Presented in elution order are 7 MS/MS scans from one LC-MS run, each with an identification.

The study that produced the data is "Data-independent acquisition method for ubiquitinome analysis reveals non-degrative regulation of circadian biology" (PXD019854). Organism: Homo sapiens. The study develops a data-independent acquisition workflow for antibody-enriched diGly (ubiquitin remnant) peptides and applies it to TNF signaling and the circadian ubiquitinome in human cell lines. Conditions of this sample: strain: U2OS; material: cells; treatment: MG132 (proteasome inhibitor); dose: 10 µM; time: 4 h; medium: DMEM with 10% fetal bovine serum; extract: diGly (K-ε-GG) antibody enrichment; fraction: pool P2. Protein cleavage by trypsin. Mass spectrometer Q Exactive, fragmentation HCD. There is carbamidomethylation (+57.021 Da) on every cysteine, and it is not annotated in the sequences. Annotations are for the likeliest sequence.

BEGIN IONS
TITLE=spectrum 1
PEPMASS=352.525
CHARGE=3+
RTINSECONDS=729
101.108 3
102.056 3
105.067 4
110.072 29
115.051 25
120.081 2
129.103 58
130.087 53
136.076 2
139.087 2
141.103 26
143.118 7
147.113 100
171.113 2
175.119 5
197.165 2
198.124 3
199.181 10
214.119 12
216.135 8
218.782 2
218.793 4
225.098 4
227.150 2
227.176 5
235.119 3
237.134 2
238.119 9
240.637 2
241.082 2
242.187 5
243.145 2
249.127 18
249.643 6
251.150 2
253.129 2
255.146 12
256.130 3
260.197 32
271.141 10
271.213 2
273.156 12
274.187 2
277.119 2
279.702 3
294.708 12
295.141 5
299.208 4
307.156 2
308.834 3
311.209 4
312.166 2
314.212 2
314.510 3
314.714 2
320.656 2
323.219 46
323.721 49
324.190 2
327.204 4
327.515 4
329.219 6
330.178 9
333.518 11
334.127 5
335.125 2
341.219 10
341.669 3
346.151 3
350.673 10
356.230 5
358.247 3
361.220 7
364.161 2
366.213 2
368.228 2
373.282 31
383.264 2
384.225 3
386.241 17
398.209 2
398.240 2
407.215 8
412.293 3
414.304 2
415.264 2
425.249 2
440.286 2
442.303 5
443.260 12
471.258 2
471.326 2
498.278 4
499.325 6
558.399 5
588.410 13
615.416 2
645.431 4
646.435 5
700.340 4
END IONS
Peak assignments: 175.119 -> y1, 274.187 -> y2, 361.220 -> y3, 498.278 -> y4, 249.643 -> y4^2+, 307.156 -> y5^2+, 700.340 -> y6, 350.673 -> y6^2+, 407.215 -> y7^2+, 356.230 -> b2, 443.260 -> b3, 240.637 -> y4-18^2+, 341.669 -> y6-18^2+, 398.209 -> y7-18^2+, 425.249 -> b3-18, 415.264 -> a3, 110.072 -> imm(H)
Match: K[GG]LSDHSVR
Reliability: highly likely, 90%
Mods: a diglycine remnant of ubiquitin on K1; Neutral mass: 1054.553 Da

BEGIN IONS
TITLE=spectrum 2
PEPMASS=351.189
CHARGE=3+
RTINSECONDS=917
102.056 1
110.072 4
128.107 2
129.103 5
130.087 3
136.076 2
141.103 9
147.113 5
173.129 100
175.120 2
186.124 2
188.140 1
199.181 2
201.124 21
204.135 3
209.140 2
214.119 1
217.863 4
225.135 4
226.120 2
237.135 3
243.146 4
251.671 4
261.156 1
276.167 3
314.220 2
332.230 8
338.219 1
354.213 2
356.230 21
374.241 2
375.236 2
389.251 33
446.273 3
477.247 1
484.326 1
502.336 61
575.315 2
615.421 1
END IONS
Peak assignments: 175.120 -> y1, 276.167 -> y2, 375.236 -> y3, 446.273 -> y4, 575.315 -> y5, 477.247 -> b3, 102.056 -> imm(E), 136.076 -> imm(Y)
Match: K[GG]YAEAVTR
Reliability: highly likely, 90%
Mods: a diglycine remnant of ubiquitin on K1; Neutral mass: 1050.545 Da

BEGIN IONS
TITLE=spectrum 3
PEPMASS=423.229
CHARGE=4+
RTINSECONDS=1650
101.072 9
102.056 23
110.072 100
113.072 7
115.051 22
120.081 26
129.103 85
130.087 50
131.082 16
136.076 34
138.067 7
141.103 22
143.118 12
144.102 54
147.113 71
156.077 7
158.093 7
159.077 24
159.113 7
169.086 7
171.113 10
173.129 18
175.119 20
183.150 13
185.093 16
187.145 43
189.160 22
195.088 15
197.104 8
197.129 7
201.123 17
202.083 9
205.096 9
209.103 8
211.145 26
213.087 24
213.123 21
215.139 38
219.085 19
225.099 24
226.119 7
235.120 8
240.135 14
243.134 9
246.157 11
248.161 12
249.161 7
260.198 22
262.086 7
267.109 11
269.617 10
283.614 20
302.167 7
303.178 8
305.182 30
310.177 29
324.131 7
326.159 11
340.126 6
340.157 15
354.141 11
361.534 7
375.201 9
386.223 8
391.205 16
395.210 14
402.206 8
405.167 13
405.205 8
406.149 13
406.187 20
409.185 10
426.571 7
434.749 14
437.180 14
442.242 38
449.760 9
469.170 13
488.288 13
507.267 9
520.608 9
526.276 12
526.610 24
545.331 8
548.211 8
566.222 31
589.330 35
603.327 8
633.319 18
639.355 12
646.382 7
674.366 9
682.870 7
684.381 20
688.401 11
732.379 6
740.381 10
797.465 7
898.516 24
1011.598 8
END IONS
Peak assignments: 147.113 -> y1, 248.161 -> y2, 305.182 -> y3, 442.242 -> y4, 684.381 -> y5, 797.465 -> y6, 898.516 -> y7, 449.760 -> y7^2+, 1011.598 -> y8, 639.355 -> y10^2+, 426.571 -> y10^3+, 682.870 -> y11^2+, 740.381 -> y12^2+, 526.276 -> y13^3+, 211.145 -> b2, 340.157 -> b6^2+, 129.103 -> y1-18, 130.087 -> y1-17, 183.150 -> a2, 340.126 -> DSH internal, 354.141 -> SHE internal, 437.180 -> PDSH internal, 469.170 -> DSHE internal, 566.222 -> PDSHE internal, 102.056 -> imm(E), 110.072 -> imm(H)
Match: IPDSHEITLK[GG]HGTK
Reliability: almost certain, 99%
Mods: a diglycine remnant of ubiquitin on K10; Neutral mass: 1688.887 Da

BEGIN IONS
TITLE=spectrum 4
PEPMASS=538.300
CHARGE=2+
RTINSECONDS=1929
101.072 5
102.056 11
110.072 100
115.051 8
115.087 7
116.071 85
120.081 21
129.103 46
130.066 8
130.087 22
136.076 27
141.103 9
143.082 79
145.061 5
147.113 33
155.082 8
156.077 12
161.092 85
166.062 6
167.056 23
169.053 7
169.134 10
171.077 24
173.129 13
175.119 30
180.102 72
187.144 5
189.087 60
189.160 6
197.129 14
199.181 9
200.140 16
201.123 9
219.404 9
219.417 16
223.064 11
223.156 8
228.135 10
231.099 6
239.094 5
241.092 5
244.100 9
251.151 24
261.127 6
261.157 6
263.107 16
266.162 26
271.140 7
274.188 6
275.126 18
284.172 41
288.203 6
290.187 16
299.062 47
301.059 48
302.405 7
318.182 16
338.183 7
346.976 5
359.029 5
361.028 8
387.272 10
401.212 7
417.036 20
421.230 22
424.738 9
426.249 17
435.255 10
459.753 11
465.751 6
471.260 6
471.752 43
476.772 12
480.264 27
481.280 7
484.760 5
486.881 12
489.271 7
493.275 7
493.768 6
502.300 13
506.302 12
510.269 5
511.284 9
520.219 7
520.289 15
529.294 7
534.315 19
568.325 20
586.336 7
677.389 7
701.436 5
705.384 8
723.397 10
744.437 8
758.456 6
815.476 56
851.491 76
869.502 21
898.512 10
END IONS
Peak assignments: 175.119 -> y1, 274.188 -> y2, 387.272 -> y3, 502.300 -> y4, 744.437 -> y5, 815.476 -> y6, 261.127 -> b2, 898.512 -> y7-64, 197.129 -> b2-64, 506.302 -> p-64^2+, 529.294 -> p-18^2+
Match: IM[Oxidation]AK[GG]DLVR
Reliability: highly likely, 90%
Mods: oxidation on M2 and a diglycine remnant of ubiquitin on K4; Neutral mass: 1074.585 Da

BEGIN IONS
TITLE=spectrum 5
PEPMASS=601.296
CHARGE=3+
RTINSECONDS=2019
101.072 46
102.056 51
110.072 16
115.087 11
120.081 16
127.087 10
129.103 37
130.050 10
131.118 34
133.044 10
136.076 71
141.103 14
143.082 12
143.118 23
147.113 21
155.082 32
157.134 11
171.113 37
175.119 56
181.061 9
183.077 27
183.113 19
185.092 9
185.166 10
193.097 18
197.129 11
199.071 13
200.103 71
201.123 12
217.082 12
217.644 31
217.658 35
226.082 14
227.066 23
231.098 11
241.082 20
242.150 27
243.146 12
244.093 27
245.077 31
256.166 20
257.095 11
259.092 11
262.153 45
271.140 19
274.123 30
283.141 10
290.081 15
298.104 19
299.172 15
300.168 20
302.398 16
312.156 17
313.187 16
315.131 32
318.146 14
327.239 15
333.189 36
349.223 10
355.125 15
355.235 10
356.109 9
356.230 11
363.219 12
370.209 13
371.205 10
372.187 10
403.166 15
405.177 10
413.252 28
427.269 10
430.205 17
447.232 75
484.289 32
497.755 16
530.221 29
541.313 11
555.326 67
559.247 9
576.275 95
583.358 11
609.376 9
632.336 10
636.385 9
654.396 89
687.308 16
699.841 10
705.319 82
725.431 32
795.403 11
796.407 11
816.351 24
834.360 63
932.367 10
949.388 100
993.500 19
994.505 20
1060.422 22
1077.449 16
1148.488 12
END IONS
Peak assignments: 175.119 -> y1, 262.153 -> y2, 333.189 -> y3, 447.232 -> y4, 576.275 -> y5, 705.319 -> y6, 834.360 -> y7, 949.388 -> y8, 1077.449 -> y9, 1148.488 -> y10, 300.168 -> b2, 413.252 -> b3, 484.289 -> b4, 555.326 -> b5, 654.396 -> b6, 725.431 -> b7, 363.219 -> b7^2+, 430.205 -> y4-17, 559.247 -> y5-17, 687.308 -> y6-18, 816.351 -> y7-18, 932.367 -> y8-17, 1060.422 -> y9-17, 530.221 -> y9-18^2+, 283.141 -> b2-17, 636.385 -> b6-18, 115.087 -> AA-28 internal, 143.082 -> AA internal, 143.118 -> AV-28 internal, 171.113 -> AV internal, 200.103 -> AQ internal, 217.082 -> DE-28 internal, 227.066 -> DE-18 internal, 231.098 -> EE-28 internal, 241.082 -> EE-18 internal, 242.150 -> AAV internal, 244.093 -> QD internal, 245.077 -> DE internal, 256.166 -> LAA internal, 259.092 -> EE internal, 299.172 -> VAQ internal, 313.187 -> AAVA internal, 315.131 -> AQD internal, 355.235 -> LAAV internal, 356.230 -> K[GG]L internal, 370.209 -> AVAQ internal, 427.269 -> K[GG]LA internal, 101.072 -> imm(Q), 102.056 -> imm(E)
Match: GK[GG]LAAVAQDEEENASR
Reliability: almost certain, 99%
Mods: a diglycine remnant of ubiquitin on K2; Neutral mass: 1800.866 Da

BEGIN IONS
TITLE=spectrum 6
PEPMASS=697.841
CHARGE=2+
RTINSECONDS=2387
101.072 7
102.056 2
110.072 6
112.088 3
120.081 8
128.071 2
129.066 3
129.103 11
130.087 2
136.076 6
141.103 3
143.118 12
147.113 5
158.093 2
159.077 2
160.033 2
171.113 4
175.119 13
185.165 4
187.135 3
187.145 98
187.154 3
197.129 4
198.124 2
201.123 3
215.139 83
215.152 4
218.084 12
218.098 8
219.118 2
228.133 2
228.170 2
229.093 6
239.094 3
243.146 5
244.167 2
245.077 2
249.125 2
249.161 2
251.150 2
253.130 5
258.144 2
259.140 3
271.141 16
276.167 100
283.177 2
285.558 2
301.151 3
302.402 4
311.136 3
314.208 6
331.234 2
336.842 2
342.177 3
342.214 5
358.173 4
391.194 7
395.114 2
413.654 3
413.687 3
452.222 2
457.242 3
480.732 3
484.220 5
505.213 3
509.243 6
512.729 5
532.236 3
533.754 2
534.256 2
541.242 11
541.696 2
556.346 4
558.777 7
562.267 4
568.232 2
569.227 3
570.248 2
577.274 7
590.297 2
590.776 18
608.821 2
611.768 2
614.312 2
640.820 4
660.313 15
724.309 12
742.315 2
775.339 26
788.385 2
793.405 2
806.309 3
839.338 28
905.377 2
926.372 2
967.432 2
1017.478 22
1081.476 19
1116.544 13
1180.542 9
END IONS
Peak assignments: 175.119 -> y1, 276.167 -> y2, 391.194 -> y3, 577.274 -> y4, 724.309 -> y5, 839.338 -> y6, 1081.476 -> y7, 541.242 -> y7^2+, 1180.542 -> y8, 590.776 -> y8^2+, 215.139 -> b2, 314.208 -> b3, 556.346 -> b4, 158.093 -> y1-17, 259.140 -> y2-17, 660.313 -> y5-64, 775.339 -> y6-64, 1017.478 -> y7-64, 509.243 -> y7-64^2+, 532.236 -> y7-18^2+, 1116.544 -> y8-64, 558.777 -> y8-64^2+, 197.129 -> b2-18, 187.145 -> a2, 342.214 -> VK[GG] internal, 358.173 -> K[GG]D internal, 457.242 -> VK[GG]D internal, 112.088 -> imm(R-17)
Match: TLVK[GG]DM[Oxidation]WDTR
Reliability: almost certain, 99%
Mods: a diglycine remnant of ubiquitin on K4 and oxidation on M6; Neutral mass: 1393.667 Da

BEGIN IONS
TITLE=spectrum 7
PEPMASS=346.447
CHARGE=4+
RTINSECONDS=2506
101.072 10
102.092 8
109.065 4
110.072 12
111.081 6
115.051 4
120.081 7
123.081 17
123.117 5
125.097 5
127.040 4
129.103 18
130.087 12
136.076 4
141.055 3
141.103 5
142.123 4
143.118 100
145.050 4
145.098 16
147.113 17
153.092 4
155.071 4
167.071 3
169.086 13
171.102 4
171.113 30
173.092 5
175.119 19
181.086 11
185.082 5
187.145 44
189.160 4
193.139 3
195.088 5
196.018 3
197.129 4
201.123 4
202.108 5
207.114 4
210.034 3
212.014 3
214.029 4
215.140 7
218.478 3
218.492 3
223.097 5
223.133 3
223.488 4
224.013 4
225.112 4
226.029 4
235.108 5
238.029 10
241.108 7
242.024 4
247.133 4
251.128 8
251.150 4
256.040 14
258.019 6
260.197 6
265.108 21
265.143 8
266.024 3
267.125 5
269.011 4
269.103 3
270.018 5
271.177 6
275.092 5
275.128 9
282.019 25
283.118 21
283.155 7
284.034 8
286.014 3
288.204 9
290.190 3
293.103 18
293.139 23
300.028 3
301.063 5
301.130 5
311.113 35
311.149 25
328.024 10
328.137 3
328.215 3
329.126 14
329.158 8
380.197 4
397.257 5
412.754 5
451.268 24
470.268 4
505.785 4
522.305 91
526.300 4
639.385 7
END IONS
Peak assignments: 147.113 -> y1, 260.197 -> y2, 397.257 -> y3, 526.300 -> y4, 639.385 -> y5, 215.140 -> b2, 129.103 -> y1-18, 130.087 -> y1-17, 197.129 -> b2-18, 187.145 -> a2, 110.072 -> imm(H)
Match: TLTADK[GG]LEHLK
Reliability: highly likely, 90%
Mods: a diglycine remnant of ubiquitin on K6; Neutral mass: 1381.759 Da